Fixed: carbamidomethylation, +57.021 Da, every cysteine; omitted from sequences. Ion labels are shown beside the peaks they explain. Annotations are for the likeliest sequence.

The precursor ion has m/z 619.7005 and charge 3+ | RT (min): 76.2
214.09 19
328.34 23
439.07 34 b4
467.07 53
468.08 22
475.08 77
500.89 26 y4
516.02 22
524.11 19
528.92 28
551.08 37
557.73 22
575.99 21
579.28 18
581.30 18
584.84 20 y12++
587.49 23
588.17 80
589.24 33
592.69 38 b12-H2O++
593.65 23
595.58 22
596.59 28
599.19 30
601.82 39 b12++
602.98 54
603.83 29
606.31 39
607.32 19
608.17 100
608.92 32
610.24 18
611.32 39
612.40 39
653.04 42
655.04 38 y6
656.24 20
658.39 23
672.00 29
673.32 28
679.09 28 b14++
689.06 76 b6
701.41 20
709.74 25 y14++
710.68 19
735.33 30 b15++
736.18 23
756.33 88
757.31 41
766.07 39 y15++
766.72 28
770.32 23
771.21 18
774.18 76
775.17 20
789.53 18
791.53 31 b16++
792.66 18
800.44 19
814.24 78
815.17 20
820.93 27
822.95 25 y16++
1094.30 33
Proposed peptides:
1) VLLLSYIGGATNPGILQK (0.50)

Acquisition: Digestion: trypsin. Dissociation method: CID. Fragment m/z values are accurate only to about 0.5.